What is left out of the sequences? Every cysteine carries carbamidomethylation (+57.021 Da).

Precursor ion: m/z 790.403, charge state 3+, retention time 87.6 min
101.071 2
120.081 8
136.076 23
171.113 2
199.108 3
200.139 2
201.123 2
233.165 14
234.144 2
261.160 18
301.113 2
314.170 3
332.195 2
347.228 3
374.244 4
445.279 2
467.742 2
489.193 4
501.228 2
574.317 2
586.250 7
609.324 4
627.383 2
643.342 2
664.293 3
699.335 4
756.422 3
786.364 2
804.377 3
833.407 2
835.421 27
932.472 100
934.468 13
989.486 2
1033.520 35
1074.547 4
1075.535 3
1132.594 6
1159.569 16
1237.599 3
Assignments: 101.071 [imm. Q], 120.081 [imm. F], 136.076 [imm. Y], 171.113 [internal-IG], 199.108 [internal-TP], 201.123 [internal-SI], 233.165 [a2+], 234.144 [y2+], 261.160 [b2+], 301.113 [internal-GDQ], 314.170 [internal-IAE], 332.195 [internal-FIA], 347.228 [y3+], 374.244 [b3+], 445.279 [b4+], 586.250 [internal-PPEFD], 609.324 [y5+], 643.342 [b6-H2O+], 699.335 [internal-PPEFDI], 756.422 [b7-H2O+], 835.421 [y7+], 932.472 [y8+], 1033.520 [y9+], 1074.547 [b10+], 1132.594 [y10+], 1237.599 [b11+]
Suggested sequence: LFIAESIGDQYVTPPEFDISK
Match probability: 0.99
Formula: C110H165N23O35; Explained intensity: 83%; Backbone bonds with an ion: 11 of 20; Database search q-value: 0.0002; Protein: Dynein heavy chain at 62B (Dhc62B, Q7KVA7); Protein positions: 3335-3355; Residues whose order the peaks leave open: L1-F2, E5-Q10, P15-E16, F17-D18, S20-K21

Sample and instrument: Source organism: Drosophila melanogaster. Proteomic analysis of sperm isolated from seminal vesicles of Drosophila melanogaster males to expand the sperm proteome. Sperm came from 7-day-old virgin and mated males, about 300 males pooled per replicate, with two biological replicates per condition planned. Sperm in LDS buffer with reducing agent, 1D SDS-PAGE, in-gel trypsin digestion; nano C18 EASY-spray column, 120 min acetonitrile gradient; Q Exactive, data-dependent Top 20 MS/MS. Cleavage enzyme: trypsin. Mass spectrometer used: Q Exactive.